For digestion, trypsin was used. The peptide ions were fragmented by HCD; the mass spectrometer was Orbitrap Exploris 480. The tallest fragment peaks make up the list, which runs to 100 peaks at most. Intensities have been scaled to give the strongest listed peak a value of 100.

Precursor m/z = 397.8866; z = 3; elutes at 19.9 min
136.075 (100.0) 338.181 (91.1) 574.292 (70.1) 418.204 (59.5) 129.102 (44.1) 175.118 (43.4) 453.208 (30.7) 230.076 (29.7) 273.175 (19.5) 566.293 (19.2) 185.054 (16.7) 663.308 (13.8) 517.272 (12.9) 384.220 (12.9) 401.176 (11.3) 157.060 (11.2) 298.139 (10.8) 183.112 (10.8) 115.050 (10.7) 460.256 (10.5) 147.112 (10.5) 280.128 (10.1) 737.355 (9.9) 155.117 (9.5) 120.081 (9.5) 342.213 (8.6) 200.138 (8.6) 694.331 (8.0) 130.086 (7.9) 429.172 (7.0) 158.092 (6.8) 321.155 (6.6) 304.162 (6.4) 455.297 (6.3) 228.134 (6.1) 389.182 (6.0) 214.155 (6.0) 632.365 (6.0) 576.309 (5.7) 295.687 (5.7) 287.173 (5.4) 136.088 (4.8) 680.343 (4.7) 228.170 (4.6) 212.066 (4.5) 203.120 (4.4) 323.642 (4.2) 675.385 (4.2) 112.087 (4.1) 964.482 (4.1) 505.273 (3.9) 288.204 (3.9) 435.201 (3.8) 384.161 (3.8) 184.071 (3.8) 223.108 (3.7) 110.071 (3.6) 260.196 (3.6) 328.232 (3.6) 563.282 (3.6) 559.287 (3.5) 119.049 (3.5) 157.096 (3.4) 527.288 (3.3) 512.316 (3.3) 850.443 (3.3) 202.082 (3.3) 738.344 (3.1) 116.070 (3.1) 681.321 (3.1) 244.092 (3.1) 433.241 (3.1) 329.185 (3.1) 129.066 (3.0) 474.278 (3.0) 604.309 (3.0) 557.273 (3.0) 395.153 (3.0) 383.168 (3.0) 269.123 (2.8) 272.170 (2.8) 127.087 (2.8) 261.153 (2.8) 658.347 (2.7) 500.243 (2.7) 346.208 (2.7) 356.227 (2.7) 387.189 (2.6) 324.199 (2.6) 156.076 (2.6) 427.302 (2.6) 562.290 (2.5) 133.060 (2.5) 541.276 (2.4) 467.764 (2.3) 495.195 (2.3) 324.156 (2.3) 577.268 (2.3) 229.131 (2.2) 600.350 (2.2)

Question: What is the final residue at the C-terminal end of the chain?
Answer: Arginine, written R.

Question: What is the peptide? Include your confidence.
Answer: VKNLYGVNER [99%]

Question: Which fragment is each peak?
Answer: imm. Y = 136.08, y5 = 574.29, y3 = 418.20, y1 = 175.12, y4 = 517.27, y3-17 = 401.18, y6 = 737.36, b3 = 342.21, y1-17 = 158.09, y2 = 304.16, b4 = 455.30, b2 = 228.17, b6 = 675.39, imm. R-17 = 112.09, y8 = 964.48, y7 = 850.44, int LYGV = 433.24, b6-18^2 = 329.19, y5-17 = 557.27, b6-17 = 658.35, y4-17 = 500.24, int KNL = 356.23, b3-18 = 324.20, a4 = 427.30, b5-18 = 600.35

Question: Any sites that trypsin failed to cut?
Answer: Total missed: 1 (after K2).

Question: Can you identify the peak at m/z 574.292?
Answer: The annotation at m/z 574.292 is y5, which stands for the last 5 residues (GVNER), charge 1+.

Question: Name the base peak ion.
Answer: That's imm. Y at m/z 136.075, in other words the immonium ion of tyrosine.